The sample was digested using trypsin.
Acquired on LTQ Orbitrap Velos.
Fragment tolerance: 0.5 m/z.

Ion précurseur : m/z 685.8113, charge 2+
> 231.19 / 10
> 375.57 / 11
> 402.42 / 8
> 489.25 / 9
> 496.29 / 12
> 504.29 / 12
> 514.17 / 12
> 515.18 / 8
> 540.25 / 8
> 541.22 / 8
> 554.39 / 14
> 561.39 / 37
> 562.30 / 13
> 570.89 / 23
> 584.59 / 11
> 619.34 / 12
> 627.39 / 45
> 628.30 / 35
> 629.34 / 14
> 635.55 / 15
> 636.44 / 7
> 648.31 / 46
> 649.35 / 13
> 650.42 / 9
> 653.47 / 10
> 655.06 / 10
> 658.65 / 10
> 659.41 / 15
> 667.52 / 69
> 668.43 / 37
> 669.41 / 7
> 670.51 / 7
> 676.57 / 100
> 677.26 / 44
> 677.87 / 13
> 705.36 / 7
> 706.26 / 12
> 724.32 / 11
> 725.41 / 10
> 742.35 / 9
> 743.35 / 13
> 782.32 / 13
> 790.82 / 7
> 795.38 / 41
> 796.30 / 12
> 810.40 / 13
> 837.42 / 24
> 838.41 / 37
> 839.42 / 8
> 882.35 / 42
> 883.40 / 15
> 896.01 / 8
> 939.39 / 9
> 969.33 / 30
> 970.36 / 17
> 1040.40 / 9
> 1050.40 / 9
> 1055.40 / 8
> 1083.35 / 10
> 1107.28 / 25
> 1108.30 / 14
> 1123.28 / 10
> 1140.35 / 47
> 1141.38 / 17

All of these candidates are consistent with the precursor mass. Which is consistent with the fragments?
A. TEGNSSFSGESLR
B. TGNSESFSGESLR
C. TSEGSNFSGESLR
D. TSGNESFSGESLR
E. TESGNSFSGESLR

TEGNSSFSGESLR, listed as A.

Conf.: 99%
Fragment annotation: 231.19 b2 | 489.25 b5 | 504.29 y4 | 561.39 y5 | 562.30 y5 13C | 570.89 y11++ | 635.55 y12++ | 648.31 y6 | 649.35 y6 13C | 676.57 precursor-H2O++ | 705.36 b7-H2O | 706.26 b7-NH3 | 795.38 y7 | 796.30 y7 13C | 810.40 b8 | 882.35 y8 | 883.40 y8 13C | 969.33 y9 | 970.36 y9 13C | 1083.35 b11 or y10 | 1140.35 y11 | 1141.38 y11 13C